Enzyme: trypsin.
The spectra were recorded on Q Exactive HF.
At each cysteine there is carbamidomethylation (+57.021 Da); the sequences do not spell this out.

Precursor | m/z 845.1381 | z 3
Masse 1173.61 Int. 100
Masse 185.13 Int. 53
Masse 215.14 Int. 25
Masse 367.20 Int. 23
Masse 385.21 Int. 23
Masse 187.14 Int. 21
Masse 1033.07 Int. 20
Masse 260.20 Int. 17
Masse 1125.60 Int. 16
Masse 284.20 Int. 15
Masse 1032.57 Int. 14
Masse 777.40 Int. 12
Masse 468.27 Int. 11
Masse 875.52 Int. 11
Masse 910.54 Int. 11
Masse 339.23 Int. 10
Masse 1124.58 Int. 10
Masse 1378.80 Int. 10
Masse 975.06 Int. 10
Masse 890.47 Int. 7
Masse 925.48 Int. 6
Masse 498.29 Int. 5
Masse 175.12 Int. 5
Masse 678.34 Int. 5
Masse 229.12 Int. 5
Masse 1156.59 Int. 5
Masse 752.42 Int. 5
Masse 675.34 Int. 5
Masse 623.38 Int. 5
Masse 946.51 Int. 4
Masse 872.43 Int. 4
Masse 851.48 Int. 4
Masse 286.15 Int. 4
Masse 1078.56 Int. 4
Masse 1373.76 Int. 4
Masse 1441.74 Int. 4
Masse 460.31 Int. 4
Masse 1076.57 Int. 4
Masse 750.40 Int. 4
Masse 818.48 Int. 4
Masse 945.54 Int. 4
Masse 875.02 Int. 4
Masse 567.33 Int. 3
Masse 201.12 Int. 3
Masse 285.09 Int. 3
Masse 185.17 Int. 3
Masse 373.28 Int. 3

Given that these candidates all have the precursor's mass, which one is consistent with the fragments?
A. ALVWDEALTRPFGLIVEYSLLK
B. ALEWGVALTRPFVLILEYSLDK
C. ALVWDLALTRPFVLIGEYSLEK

ALVWDEALTRPFGLIVEYSLLK, choice A. Matching the b and y ions to the spectrum gives 16 for A, 1 for B and 5 for C.

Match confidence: firm
Assigned peaks:
m/z 185.13: b2
m/z 187.14: y3 2+
m/z 260.20: y2
m/z 284.20: b3
m/z 373.28: y3
m/z 460.31: y4
m/z 623.38: y5
m/z 752.42: y6
m/z 818.48: y14 2+
m/z 851.48: y7
m/z 875.02: y15 2+
m/z 910.54: y16 2+
m/z 975.06: y17 2+
m/z 1032.57: y18 2+
m/z 1033.07: y18 2+ M+1
m/z 1125.60: y19 2+
m/z 1378.80: y12